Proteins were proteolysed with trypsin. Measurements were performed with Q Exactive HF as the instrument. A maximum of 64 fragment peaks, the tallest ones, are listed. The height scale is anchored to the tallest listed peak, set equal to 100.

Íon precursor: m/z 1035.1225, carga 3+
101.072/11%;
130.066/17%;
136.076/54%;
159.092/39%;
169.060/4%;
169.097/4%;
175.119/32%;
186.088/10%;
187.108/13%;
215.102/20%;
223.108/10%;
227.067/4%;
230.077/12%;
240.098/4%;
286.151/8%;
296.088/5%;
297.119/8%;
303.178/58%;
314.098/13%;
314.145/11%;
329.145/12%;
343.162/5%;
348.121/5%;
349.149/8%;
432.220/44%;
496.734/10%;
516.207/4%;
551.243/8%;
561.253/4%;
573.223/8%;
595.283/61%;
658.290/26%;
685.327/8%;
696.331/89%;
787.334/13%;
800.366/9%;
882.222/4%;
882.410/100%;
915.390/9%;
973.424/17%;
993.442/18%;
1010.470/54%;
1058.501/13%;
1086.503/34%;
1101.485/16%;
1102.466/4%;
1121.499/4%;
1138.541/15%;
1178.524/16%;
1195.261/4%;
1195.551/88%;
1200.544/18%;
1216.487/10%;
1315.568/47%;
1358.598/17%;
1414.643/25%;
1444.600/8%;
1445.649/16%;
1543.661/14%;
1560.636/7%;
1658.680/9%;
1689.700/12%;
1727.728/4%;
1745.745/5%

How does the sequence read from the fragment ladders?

The uncharged mass of the precursor at m/z 1035.1225 (3+) is 3102.346 Da.

Beginning at water plus a proton (19.018), read the y ions from the C-terminus:
y1 175.119: +156.101 = R
y2 303.178: +128.059 = Q
y3 432.220: +129.042 = E
y4 595.283: +163.063 = Y
y5 696.331: +101.048 = T
y6 882.410: +186.079 = W
y7 1010.470: +128.060 = Q
y8 1138.541: +128.071 = Q
y9 1195.551: +57.010 = G
y10 1358.598: +163.047 = Y
y11 1445.649: +87.051 = S
y13 1689.700: +244.051 = a gap that fits D + E (order open)
How far from the last y ion to MH+? 1413.65 = an unresolved gap

b ladder, starting at 1.007 for a proton, read from the N-terminus:
b2 215.102: +214.095 = a gap that fits D + V (order open)
b4 516.207: +301.105 = a gap that fits D + W (order open)
b6 787.334: +271.127 = a gap that fits D + R (order open)
b7 973.424: +186.090 = W
b8 1086.503: +113.079 = L/I
b9 1200.544: +114.041 = N
b10 1315.568: +115.024 = D
b11 1414.643: +99.075 = V
b? 1745.745: +331.102 = an unresolved gap

Putting the steps together: [gap 214.095][gap 301.105][gap 271.127]WLNDV[gap 244.051]SYGQQWTYEQR. This is not a full sequence. L is written for L/I.

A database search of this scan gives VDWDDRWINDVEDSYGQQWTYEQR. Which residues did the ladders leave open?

Gap 214.095 -> VD (214.095)
Gap 301.105 -> WD (301.106)
Gap 271.127 -> DR (271.128)
Gap 244.051 -> ED (244.070)
Its calculated mass is 3102.338 Da, and the precursor gives 3102.346.

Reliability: very high
Fragment assignments:
| m/z | ion |
|---|---|
| 101.072 | imm Q |
| 136.076 | imm Y |
| 159.092 | imm W |
| 175.119 | y1 |
| 186.088 | GQ internal |
| 187.108 | a2 |
| 215.102 | b2 |
| 230.077 | ND internal |
| 286.151 | y2-NH3 |
| 303.178 | y2 |
| 314.145 | GQQ internal |
| 329.145 | NDV internal |
| 343.162 | IND internal |
| 349.149 | YGQ internal |
| 432.220 | y3 |
| 496.734 | y7-H2O++ |
| 516.207 | b4 |
| 561.253 | y8-NH3++ |
| 595.283 | y4 |
| 658.290 | b10++ |
| 696.331 | y5 |
| 787.334 | b6 |
| 882.410 | y6 |
| 973.424 | b7 |
| 993.442 | y7-NH3 |
| 1010.470 | y7 |
| 1058.501 | a8 |
| 1086.503 | b8 |
| 1102.466 | b18-H2O++ |
| 1121.499 | y8-NH3 |
| 1138.541 | y8 |
| 1178.524 | y9-NH3 |
| 1195.551 | y9 |
| 1200.544 | b9 |
| 1315.568 | b10 |
| 1358.598 | y10 |
| 1414.643 | b11 |
| 1445.649 | y11 |
| 1543.661 | b12 |
| 1689.700 | y13 |
| 1727.728 | b14-H2O |
| 1745.745 | b14 |